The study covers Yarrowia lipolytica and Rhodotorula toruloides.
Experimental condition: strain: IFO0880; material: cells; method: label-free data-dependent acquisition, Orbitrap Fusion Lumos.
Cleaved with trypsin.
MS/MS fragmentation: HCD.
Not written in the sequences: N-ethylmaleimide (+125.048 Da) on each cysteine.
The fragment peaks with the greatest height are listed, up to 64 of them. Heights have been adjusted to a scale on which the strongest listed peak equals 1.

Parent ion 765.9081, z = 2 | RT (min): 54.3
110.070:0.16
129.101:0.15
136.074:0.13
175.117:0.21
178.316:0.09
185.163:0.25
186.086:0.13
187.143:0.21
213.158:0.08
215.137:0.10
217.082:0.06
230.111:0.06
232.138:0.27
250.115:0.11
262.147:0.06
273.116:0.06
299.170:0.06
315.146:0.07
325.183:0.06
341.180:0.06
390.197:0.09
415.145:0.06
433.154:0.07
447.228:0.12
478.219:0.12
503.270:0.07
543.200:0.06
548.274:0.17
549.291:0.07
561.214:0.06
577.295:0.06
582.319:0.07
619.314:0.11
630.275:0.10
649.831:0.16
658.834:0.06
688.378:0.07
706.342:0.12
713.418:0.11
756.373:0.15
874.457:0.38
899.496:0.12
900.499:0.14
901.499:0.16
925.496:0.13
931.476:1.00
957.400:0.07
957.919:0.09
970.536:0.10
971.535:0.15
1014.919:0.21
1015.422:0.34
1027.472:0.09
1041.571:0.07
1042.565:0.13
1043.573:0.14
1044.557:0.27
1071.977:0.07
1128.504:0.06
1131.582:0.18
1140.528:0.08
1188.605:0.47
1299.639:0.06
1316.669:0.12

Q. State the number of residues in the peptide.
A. Residues: 15.

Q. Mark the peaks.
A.
| m/z | ion |
|---|---|
| 175.12 | y1 |
| 262.15 | y2 |
| 478.22 | y4 |
| 577.30 | y5 |
| 874.46 | y8 |
| 931.48 | y9 |
| 1044.56 | y10 |
| 1131.58 | y11 |
| 1188.61 | y12 |
| 1316.67 | y13 |
| 658.83 | y13^2 |
| 215.14 | b2 |
| 1299.64 | y13-NH3 |
| 649.83 | y13-H2O^2 |
| 325.18 | b3-H2O |
| 582.32 | b6-H2O |
| 187.14 | a2 |
| 185.16 | internal LV-CO |
| 186.09 | internal QG |
| 213.16 | internal LV |
| 217.08 | internal SE |
| 273.12 | internal QGS |
| 299.17 | internal LQG |

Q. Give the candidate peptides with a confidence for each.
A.
* TLQGSIGPSLVSESR | 99%

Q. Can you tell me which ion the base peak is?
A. You are looking at y9 at m/z 931.476, which corresponds to the last 9 residues (GPSLVSESR), charge 1+.

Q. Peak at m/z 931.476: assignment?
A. At m/z 931.476 the ion is y9, which denotes the last 9 residues (GPSLVSESR), charge 1+.